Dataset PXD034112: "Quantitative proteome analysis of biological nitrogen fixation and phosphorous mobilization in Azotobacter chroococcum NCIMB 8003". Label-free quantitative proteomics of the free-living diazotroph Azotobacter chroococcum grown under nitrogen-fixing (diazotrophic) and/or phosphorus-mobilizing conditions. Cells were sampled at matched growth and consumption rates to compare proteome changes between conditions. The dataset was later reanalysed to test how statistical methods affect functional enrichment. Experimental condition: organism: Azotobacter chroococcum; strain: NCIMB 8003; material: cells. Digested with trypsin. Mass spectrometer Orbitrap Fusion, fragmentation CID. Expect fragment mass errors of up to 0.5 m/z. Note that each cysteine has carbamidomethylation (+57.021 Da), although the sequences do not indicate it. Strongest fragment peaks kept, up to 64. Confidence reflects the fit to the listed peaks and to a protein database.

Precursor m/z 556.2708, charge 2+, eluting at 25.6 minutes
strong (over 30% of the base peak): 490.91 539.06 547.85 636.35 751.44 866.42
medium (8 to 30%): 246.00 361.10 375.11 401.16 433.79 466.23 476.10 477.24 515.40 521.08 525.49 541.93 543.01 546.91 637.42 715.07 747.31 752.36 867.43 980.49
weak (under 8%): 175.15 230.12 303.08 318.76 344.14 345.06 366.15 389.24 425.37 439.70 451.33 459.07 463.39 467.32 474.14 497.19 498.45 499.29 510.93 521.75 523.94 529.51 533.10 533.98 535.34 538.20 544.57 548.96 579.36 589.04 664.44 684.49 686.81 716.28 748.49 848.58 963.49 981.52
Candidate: MNDDGIYKR (prob. 99%)
Modifications: none; Monoisotopic mass: 1110.5128 Da; Precursor mass error: +12.8 ppm; Bonds covered: 8 of 8; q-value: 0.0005; Precursor neutral mass: 1110.527 Da; Stretches of unproven order: none
Interpreted peaks: y1+ 175.15, b2+ 246.00, y2+ 303.08, y5++ 318.76, b3-NH3+ 344.14, b3+ 361.10, y7++ 433.79, b4-NH3+ 459.07, y3+ 466.23, y3+ M+1 467.32, b4+ 476.10, b4+ M+1 477.24, y8++ 490.91, b5+ 533.10, y4+ 579.36, y5+ 636.35, y5+ M+1 637.42, y6+ 751.44, y6+ M+1 752.36, y7+ 866.42, y7+ M+1 867.43, y8-NH3+ 963.49, y8+ 980.49, y8+ M+1 981.52